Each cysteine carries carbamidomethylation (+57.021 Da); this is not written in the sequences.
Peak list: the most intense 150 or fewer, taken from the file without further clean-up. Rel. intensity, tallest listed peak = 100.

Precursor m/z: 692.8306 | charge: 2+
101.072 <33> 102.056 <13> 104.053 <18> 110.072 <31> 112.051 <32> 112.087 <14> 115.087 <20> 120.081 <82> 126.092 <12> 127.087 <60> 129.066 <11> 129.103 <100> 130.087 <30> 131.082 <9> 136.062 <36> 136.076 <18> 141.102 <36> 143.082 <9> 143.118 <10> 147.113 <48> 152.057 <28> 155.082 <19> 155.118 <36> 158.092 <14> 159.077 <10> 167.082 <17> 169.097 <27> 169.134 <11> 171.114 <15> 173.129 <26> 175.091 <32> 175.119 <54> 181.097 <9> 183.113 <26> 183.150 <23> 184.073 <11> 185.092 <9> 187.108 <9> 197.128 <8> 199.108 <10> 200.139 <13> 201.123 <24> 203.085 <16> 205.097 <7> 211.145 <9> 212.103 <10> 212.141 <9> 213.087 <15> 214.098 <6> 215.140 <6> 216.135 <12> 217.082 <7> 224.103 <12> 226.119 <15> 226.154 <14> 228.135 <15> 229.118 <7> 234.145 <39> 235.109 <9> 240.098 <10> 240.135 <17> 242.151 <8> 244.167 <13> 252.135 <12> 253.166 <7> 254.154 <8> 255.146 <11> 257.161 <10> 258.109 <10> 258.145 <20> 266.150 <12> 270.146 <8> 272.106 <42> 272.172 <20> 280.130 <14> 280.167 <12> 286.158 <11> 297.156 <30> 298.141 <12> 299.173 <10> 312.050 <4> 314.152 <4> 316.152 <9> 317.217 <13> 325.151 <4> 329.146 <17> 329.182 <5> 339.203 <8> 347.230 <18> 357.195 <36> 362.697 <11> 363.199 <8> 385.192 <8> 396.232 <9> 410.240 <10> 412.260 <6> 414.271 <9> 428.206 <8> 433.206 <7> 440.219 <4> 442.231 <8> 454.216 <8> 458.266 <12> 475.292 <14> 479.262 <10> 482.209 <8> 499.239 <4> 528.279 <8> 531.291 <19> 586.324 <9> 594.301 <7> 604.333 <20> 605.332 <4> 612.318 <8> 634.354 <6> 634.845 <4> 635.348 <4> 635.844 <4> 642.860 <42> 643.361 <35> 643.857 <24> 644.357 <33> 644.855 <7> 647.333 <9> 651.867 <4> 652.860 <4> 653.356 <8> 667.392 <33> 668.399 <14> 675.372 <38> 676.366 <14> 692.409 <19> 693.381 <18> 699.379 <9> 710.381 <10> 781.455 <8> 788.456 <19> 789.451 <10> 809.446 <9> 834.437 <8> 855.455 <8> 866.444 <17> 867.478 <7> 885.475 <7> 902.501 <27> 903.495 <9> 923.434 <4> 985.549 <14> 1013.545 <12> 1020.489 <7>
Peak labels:
- y1, 147.113
- y2, 234.145
- y3, 347.230
- y4, 475.292
- y5, 604.333
- y6, 675.372
- y7, 788.456
- y8, 902.501
- b2, 203.085
- y1-H2O, 129.103
- y1-NH3, 130.087
- y2-H2O, 216.135
- y4-NH3, 458.266
- y5-H2O, 586.324
- y6-H2O++, 329.182
- y8-NH3, 885.475
- b3-H3PO4, 272.106
- b4-H3PO4, 385.192
- b5-H3PO4, 499.239
- b6-H3PO4, 612.318
- a2, 175.091
- immonium Q, 101.072
- immonium E, 102.056
- immonium M, 104.053
- y5 13C, 605.332
Top candidate: AMS[Phospho]LNLAEQLSK - 0.99
Backbone bonds with an ion: 9 of 11
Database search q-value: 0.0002
Species: Neurospora crassa
Precursor neutral mass: 1383.647 Da

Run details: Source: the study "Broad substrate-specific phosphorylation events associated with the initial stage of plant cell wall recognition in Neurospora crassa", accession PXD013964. Organism of origin: Neurospora crassa. For digestion, trypsin was used. The measurements were made on Q Exactive.